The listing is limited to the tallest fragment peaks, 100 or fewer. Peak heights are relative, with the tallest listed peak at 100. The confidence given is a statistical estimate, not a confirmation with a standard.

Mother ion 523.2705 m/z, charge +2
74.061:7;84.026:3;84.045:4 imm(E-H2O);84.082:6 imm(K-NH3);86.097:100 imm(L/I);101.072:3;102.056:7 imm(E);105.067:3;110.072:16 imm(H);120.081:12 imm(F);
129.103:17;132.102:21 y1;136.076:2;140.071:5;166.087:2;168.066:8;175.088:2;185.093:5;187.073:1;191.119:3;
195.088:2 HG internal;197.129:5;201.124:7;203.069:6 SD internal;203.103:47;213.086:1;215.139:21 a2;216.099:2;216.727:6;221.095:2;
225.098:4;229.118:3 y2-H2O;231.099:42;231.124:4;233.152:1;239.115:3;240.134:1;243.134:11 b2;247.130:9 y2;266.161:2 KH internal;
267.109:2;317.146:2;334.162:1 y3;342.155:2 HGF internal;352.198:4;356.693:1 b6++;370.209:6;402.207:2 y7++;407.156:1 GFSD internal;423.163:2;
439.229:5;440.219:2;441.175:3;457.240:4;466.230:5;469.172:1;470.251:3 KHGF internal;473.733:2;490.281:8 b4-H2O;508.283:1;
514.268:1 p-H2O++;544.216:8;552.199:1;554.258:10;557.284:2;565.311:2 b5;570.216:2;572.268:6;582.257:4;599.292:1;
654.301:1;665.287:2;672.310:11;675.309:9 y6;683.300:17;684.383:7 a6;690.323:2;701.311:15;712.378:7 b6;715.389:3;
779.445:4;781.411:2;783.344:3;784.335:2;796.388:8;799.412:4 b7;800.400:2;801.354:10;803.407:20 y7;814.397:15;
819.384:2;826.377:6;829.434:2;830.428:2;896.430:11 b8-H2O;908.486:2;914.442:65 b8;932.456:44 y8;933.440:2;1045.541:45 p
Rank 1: LEKHGFSDI
Match probability: 99%
Modified residues: none
Chemical formula: C47H72N12O15
Matched intensity: 55%
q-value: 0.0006
Source protein: Integrator complex subunit 9 (INTS9, Q9NV88)
Position in protein: 598-606
Protein's organism: Homo sapiens
Order taken from the database: H4-G5
Likely co-fragmented peptide: TEIEDSHTL/2 at m/z 522.75, with b2 at 231.099 | y2 at 233.152 | y3 at 370.209 | y4 at 457.240 | y5 at 572.268 | y6 at 701.311 | y7 at 814.397

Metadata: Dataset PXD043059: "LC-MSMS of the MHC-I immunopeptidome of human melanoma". The biological source of the sample is Homo sapiens. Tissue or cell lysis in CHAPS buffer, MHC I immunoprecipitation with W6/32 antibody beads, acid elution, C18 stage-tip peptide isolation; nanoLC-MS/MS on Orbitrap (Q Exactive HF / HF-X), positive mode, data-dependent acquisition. Experimental condition: extract: MHC class I immunoprecipitated peptides. The spectra come from peptides that were not subjected to protease digestion.